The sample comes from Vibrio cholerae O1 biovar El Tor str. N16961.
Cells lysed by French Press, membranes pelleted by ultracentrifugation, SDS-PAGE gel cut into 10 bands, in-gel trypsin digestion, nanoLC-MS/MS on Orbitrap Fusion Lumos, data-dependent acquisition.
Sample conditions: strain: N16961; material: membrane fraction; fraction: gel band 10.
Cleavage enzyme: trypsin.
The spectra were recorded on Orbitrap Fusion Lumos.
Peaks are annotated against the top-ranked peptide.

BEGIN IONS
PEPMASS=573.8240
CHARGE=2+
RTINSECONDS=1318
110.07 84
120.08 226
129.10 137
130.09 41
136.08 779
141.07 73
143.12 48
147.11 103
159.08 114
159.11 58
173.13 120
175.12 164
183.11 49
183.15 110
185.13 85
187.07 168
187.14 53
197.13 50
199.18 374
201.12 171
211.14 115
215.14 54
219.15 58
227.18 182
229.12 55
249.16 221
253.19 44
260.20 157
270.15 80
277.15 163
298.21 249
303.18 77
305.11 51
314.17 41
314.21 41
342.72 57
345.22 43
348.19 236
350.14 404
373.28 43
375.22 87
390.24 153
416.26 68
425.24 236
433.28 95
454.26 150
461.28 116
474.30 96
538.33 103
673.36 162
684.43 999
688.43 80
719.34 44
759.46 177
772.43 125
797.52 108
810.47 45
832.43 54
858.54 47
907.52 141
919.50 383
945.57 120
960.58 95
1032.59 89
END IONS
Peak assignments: 129.10 y1-H2O, 130.09 y1-NH3, 136.08 immonium Y, 147.11 y1, 159.08 a2, 187.07 b2, 260.20 y2, 342.72 y6^2, 350.14 b3, 375.22 y3, 425.24 PIVD internal, 538.33 PIVDL internal, 673.36 b6, 684.43 y6, 772.43 b7, 797.52 y7, 960.58 y8
Top hit: GEYIPIVDLK
Match confidence: 99%
Formula: C54H87N11O16
Monoisotopic mass: 1145.6332 Da
Mass error: +0.2 ppm
Matched intensity: 42%
Cleavages seen: 7 of 9
Taxon: Vibrio cholerae
Observed mass: 1145.633 Da
Order not fixed by the main ion series: G1-E2, P5-I6